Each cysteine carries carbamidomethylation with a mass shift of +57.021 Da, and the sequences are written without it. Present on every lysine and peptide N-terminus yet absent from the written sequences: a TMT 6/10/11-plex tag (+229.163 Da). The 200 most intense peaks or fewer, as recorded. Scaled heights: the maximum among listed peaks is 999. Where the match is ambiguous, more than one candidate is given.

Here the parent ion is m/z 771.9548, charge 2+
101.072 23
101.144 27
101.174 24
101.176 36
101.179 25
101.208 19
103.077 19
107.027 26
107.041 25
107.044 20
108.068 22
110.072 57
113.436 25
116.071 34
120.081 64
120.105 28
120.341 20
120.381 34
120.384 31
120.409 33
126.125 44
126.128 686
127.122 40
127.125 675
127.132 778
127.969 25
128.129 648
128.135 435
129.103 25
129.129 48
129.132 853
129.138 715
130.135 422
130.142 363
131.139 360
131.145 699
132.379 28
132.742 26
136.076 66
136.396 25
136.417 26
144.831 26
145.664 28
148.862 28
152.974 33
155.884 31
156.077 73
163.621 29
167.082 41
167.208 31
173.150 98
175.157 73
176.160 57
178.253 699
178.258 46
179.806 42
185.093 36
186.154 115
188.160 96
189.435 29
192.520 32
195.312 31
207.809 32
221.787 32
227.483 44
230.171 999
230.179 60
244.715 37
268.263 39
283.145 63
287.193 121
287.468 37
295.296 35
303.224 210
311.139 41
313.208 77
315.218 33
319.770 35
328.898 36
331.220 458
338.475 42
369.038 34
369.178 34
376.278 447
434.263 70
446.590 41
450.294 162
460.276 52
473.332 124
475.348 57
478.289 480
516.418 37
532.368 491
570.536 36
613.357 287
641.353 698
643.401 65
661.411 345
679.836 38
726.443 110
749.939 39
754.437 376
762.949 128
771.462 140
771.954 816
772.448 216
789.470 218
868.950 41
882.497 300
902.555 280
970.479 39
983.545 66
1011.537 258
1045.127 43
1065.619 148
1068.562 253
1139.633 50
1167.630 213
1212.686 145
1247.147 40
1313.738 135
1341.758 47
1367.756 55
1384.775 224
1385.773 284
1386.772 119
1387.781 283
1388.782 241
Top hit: TFYLQEGVK
Conf.: 0.99
Runners-up: none close
Formula: C67[13C]8H117N13[15N]2O19
Monoisotopic mass: 1541.8859 Da
Precursor error: +5.9 ppm
Bonds covered: 8 of 8
Protein's organism: Desulfitobacterium hafniense
Neutral mass: 1541.895 Da
Peak identities: 101.07 -> imm. Q, 120.08 -> imm. F, 126.13 -> tag reporter, 126.13 -> tag reporter, 127.12 -> tag reporter, 127.13 -> tag reporter, 127.13 -> tag reporter, 128.13 -> tag reporter, 128.14 -> tag reporter, 129.13 -> tag reporter, 129.13 -> tag reporter, 129.14 -> tag reporter, 130.14 -> tag reporter, 130.14 -> tag reporter, 131.14 -> tag reporter, 131.15 -> tag reporter, 136.08 -> imm. Y, 230.17 -> intact tag, 283.15 -> int(FY-CO), 303.22 -> a1+, 311.14 -> int(FY), 331.22 -> b1+, 376.28 -> y1+, 450.29 -> a2+, 460.28 -> b2-H2O+, 475.35 -> y2+, 478.29 -> b2+, 532.37 -> y3+, 613.36 -> a3+, 641.35 -> b3+, 643.40 -> y4-H2O+, 661.41 -> y4+, 726.44 -> a4+, 754.44 -> b4+, 762.95 -> prec-H2O++, 771.95 -> prec++, 789.47 -> y5+, 882.50 -> b5+, 902.56 -> y6+, 983.55 -> a6+, 1011.54 -> b6+, 1065.62 -> y7+, 1068.56 -> b7+, 1139.63 -> a8+, 1167.63 -> b8+, 1212.69 -> y8+

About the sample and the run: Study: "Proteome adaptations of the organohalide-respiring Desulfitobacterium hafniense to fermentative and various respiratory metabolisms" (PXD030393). The biological material was derived from Desulfitobacterium hafniense DCB-2. Sample conditions: strain: DCB-2; material: cells; extract: OFF-Gel peptide fraction; fraction: 04. Peptides were generated by digestion with trypsin. Instrument: Orbitrap Fusion Lumos, HCD.